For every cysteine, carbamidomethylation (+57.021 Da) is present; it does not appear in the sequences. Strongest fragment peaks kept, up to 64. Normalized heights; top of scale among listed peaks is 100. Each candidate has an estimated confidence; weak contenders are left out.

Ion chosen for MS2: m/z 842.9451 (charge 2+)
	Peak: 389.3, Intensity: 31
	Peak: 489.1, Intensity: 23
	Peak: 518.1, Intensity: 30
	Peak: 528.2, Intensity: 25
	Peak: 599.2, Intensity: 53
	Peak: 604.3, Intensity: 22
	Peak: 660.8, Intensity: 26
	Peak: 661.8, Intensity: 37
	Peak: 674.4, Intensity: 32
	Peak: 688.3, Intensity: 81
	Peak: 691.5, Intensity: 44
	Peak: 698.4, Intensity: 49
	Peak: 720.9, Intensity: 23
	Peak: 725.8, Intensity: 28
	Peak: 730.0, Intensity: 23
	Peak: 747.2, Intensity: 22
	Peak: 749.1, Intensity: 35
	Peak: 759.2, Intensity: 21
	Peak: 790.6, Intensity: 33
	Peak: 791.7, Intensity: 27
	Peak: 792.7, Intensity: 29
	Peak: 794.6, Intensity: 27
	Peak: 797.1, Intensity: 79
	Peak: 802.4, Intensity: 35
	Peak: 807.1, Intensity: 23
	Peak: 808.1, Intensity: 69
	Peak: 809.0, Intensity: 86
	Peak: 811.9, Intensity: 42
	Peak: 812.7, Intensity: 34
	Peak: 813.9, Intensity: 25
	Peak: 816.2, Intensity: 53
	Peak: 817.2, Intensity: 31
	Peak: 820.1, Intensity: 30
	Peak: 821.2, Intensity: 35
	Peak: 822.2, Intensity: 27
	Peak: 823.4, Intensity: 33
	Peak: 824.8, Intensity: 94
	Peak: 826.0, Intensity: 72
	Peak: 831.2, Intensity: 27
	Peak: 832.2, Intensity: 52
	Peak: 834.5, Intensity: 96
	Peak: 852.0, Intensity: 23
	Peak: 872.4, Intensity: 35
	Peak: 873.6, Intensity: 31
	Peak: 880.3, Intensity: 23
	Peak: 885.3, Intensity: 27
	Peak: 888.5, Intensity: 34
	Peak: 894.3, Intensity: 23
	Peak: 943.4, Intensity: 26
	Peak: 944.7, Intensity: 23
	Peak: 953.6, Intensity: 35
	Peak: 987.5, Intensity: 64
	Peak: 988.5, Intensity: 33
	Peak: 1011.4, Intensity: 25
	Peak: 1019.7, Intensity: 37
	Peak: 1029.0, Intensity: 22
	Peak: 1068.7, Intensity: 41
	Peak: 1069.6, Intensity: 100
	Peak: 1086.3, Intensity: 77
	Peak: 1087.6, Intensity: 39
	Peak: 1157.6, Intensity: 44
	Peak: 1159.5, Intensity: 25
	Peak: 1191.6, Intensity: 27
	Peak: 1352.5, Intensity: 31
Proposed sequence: GMDPVVVVDVVLEN[Deamidated]AK
Posterior probability: 60%
Peaks accounted for: 1086.3 y10 | 987.5 y9 | 599.2 b6 | 698.4 b7 | 691.5 y13++ | 749.1 y14++ | 888.5 y8 | 988.5 y9 iso1 | 674.4 y6 | 1011.4 b10 | 894.3 b9-H2O

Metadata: The material is from Eubacterium limosum. Sample details: strain: ATCC 8486; genome: CP019962.1; material: cells; treatment: gamma-butyrobetaine as growth substrate; dose: 50 mM; medium: defined anaerobic low salt medium. Digestion: trypsin. MS used: Orbitrap Fusion. Fragment m/z values are accurate only to about 0.5.